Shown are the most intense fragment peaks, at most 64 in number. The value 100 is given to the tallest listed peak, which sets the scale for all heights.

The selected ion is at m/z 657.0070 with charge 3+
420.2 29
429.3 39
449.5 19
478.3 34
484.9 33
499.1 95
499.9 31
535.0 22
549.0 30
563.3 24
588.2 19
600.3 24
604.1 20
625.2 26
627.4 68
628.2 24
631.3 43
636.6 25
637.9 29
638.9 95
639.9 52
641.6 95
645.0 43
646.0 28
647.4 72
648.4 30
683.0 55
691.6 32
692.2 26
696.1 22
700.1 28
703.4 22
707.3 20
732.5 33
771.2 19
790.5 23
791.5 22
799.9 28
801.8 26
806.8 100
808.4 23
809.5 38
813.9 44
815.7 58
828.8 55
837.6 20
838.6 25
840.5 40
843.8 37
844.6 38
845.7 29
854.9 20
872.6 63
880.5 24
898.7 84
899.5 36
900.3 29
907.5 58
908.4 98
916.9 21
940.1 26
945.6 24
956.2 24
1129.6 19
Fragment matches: b9++ (449.5) | b10++ (499.1) | b11++ or y15+++ (563.3) | y5+ (588.2) | b12++ (627.4) | b13++ (691.6) | b7+ (703.4) | y14++ (808.4) | b15++ (815.7) | b8+ (840.5) | y15++ (843.8) | b17++ (907.5) | y16++ (908.4) | y10+ (1129.6)
Putative IDs:
#1 GPQAHLVHGVQEQTFIAH 99%
PTMs: none; Molecular formula: C88H133N27O25; Monoisotopic mass: 1967.9966 Da; Mass error: +1.3 ppm; Share of listed intensity explained: 25%; Bonds covered: 11 of 17

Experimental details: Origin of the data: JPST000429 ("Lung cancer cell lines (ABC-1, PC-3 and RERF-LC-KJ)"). The sample originates from Homo sapiens. The proteins underwent trypsin digestion. MS2 spectra: CID, acquired on LTQ Orbitrap. The fragment scans are low resolution (about ±0.5 m/z).